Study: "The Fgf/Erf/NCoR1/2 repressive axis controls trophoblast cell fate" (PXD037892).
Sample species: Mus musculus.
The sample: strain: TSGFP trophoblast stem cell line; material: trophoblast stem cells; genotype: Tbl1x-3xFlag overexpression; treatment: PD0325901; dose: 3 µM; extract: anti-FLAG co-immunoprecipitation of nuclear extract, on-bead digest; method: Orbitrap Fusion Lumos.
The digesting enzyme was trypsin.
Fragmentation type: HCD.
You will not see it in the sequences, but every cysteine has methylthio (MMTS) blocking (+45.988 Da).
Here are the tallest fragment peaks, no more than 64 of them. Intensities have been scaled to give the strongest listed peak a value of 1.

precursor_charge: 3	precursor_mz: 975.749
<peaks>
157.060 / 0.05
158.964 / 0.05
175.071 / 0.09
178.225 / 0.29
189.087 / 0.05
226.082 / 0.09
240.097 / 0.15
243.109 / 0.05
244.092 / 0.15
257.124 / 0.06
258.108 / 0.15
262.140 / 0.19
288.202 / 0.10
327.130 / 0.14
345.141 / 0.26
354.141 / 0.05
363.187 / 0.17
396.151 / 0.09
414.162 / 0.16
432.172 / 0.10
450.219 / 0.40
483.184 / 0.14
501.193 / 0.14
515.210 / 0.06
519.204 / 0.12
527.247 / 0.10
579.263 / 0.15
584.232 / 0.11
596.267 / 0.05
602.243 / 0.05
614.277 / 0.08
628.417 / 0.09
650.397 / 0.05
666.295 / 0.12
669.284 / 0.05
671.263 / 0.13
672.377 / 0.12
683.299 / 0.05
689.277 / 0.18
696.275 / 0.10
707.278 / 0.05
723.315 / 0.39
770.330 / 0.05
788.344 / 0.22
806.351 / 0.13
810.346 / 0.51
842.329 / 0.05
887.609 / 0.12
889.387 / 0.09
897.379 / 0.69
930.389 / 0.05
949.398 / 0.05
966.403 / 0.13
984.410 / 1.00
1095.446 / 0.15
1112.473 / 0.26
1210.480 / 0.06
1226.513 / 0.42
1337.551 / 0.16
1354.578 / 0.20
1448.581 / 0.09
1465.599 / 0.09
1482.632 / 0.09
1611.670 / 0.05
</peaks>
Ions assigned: 262.140 [y(2) +DK]; 363.187 [y(3) +T]; 450.219 [y(4) +S]; 579.263 [y(5) +E]; 666.295 [y(6) +S]; 723.315 [y(7) +G]; 810.346 [y(8) +S]; 897.379 [y(9) +S]; 984.410 [y(10) +S]; 1112.473 [y(11) +Q]; 1226.513 [y(12) +N]; 1354.578 [y(13) +Q]; 1482.632 [y(14) +Q]; 1611.670 [y(15) +E]; 175.071 [b(2) +SS]; 966.403 [y(10)-18]; 1095.446 [y(11)-17]; 1337.551 [y(13)-17]; 1465.599 [y(14)-17]; 157.060 [b(2)-18]; 244.092 [b(3)-18]; 345.141 [b(4)-18]; 432.172 [b(5)-18]; 519.204 [b(6)-18]; 707.278 [b(8)-18]; 189.087 [int. ST]; 240.097 [int. EQ-18]; 243.109 [int. QN]; 257.124 [int. QQ]; 258.108 [int. EQ]
Interpretation: SSSTSSSTVTSSAGSEQQNQSSSGSESTDK
Probability: 99%
Lower-ranked matches: none
PTMs: none
Formula: C109H181N35O59
Monoisotopic mass: 2924.2239 Da
Cleavages seen: 15 of 29
Source protein: RING1 and YY1-binding protein (Rybp, Q8CCI5)
Taxon: Mus musculus
Observed mass: 2924.225 Da
Stretches of unproven order: S3-S15, D29-K30